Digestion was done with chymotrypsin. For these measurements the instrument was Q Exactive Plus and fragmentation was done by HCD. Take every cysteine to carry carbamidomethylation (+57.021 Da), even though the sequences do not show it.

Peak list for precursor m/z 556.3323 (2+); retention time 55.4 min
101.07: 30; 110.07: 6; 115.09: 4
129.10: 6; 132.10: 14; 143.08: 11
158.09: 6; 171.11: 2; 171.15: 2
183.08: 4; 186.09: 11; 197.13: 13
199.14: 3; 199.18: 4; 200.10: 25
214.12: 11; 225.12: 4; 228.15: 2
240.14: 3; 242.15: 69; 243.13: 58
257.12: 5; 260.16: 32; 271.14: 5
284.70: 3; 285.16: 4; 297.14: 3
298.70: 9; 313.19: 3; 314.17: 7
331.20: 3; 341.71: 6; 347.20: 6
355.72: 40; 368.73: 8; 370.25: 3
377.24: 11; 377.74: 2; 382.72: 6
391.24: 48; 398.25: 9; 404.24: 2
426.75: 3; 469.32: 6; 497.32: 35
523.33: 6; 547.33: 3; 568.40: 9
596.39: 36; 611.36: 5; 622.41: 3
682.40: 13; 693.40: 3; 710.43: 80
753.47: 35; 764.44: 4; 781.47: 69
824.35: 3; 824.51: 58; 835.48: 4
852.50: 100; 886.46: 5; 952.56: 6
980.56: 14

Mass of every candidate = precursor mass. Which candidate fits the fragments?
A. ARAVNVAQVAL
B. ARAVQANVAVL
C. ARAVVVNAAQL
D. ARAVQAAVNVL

Chosen: C (ARAVVVNAAQL). Matched fragment ions of the b and y series: 7 for A, 4 for B, 15 for C and 4 for D.

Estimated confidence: confident, 99%
Peak identities: y1+ 132.10, y2+ 260.16, y3+ 331.20, b2+ 228.15, b4+ 398.25, b5+ 497.32, b6+ 596.39, b6++ 298.70, b7+ 710.43, b7++ 355.72, b8+ 781.47, b8++ 391.24, b9+ 852.50, b9++ 426.75, b10+ 980.56, y2-H2O+ 242.15, y2-NH3+ 243.13, y3-H2O+ 313.19, y3-NH3+ 314.17, b7-NH3+ 693.40, b7-NH3++ 347.20, b8-NH3+ 764.44, b8-NH3++ 382.72, b9-NH3+ 835.48, a4+ 370.25, a5+ 469.32, a6+ 568.40, a8+ 753.47, a9+ 824.51, parent-H2O++ 547.33, internal-AA-CO 115.09, internal-AA 143.08, internal-NA-CO 158.09, internal-AV 171.11, internal-VV-CO 171.15, internal-NA 186.09, internal-VV 199.14, internal-AQ 200.10, internal-VN 214.12, internal-NAA 257.12, internal-AAQ 271.14, internal-VNA 285.16, Imm-Q 101.07